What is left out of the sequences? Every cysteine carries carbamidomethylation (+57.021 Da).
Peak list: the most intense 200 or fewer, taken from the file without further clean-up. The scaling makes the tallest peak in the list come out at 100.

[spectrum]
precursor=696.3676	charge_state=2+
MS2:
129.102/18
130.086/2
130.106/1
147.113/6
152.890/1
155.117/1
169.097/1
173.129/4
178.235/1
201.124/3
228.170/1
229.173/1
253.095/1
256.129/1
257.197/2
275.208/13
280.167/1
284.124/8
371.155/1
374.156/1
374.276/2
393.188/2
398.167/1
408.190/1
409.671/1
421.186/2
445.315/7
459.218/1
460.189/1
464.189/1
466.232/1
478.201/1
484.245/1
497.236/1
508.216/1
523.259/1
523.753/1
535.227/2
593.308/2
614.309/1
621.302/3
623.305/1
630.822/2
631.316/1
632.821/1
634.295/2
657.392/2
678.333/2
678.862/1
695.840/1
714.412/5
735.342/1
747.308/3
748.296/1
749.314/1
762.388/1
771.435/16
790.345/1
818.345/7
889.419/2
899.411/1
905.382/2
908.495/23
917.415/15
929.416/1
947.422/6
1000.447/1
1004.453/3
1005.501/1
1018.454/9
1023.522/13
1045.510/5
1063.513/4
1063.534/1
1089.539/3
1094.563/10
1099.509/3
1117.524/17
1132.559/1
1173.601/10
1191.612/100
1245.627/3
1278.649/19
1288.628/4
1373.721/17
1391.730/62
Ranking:
1) LSPADHGGPDAVKK, very high, 99%
Modifications: none
Elemental formula: C60H98N18O20
Mass error: +0.1 ppm
Explained intensity: 82%
Species: Trichoplusia ni
Measured neutral mass: 1390.721 Da
Stretches of unproven order: P9-D10
What each peak is:
y1	147.113
y2	275.208
y3	374.276
y4	445.315
y6	657.392
y7	714.412
y8	771.435
y9	908.495
y10	1023.522
y11	1094.563
y12	1191.612
y13	1278.649
b2	201.124
b5	484.245
b6	621.302
b8	735.342
b10	947.422
b11	1018.454
b12	1117.524
b13	1245.627
y1-H2O	129.102
y1-NH3	130.086
y2-H2O	257.197
y10-H2O	1005.501
y12-H2O	1173.601
y13-H2O(2+)	630.822
y13-NH3(2+)	631.316
b3-H2O	280.167
b5-H2O	466.232
b10-H2O	929.416
b11-H2O	1000.447
b12-H2O	1099.509
b13-H2O(2+)	614.309
a2	173.129
a6	593.308
a12	1089.539
p	1391.730
internal-PA	169.097
internal-VK	228.170
internal-DH	253.095
internal-SPA	256.129
internal-PAD	284.124
internal-SPAD	371.155
internal-PADH	421.186
internal-PADHG	478.201
internal-PADHGG	535.227
y1-H2O M+1	130.106

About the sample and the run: Species listed for the study: Spodoptera frugiperda and Trichoplusia ni. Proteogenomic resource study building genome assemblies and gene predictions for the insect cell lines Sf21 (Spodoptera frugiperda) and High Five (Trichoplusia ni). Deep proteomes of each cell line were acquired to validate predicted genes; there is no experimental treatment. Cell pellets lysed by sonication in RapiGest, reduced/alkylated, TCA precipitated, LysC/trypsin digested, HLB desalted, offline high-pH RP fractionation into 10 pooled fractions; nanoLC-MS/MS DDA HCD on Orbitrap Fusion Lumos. Sample details: strain: High Five; material: cells; extract: tryptic peptides, high pH reversed-phase prefractionated; method: MaxQuant Andromeda peak list, HCD FTMS. The protease used was trypsin. These are deconvoluted peaks, so an ion of higher charge, the precursor included, can appear at its 1+ m/z.